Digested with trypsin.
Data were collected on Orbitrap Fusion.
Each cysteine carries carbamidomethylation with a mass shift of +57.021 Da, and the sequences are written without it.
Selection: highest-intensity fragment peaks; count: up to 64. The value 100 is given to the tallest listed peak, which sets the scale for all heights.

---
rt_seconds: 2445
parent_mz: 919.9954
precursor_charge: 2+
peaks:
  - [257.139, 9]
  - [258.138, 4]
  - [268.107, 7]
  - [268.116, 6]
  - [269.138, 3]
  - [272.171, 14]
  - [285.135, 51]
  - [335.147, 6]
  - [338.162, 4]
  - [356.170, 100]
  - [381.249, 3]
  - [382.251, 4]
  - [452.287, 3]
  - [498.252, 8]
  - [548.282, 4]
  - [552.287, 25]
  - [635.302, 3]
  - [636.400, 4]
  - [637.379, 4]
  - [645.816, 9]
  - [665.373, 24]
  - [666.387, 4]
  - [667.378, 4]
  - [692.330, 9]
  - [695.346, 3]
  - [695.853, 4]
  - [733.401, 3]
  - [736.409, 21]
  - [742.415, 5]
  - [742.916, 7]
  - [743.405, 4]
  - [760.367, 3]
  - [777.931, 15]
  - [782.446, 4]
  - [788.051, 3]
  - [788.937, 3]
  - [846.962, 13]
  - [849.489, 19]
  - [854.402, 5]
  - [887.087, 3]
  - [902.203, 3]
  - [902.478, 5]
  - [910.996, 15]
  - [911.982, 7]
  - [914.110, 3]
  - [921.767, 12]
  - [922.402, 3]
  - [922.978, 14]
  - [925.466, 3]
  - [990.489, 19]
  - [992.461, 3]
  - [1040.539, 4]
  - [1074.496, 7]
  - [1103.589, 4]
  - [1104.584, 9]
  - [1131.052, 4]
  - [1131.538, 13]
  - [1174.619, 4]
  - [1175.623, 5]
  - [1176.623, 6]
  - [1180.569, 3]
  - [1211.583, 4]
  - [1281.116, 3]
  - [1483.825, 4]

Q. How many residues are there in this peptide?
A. 18 residues in total.

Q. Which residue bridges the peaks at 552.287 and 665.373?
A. Peak-to-peak difference 113.086; matches leucine or isoleucine (L/I), residue mass 113.084.

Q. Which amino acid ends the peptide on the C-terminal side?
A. Arginine, written R.

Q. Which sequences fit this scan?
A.
#1 FHAPVIAIAGGLGSFEPR (confidence 99%)

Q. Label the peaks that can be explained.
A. 257.139 (a2) | 272.171 (y2) | 285.135 (b2) | 338.162 (b3-H2O) | 356.170 (b3) | 381.249 (int. APVI) | 548.282 (y4) | 552.287 (b5) | 637.379 (a6) | 665.373 (b6) | 692.330 (y6) | 733.401 (y15-H2O^2+) | 736.409 (b7) | 742.415 (y15^2+) | 742.916 (y15^2+ 13C) | 777.931 (y16^2+) | 849.489 (b8) | 910.996 (p-H2O^2+) | 990.489 (y10) | 1103.589 (y11) | 1174.619 (y12) | 1175.623 (y12 13C) | 1176.623 (y12 13C2) | 1483.825 (y15)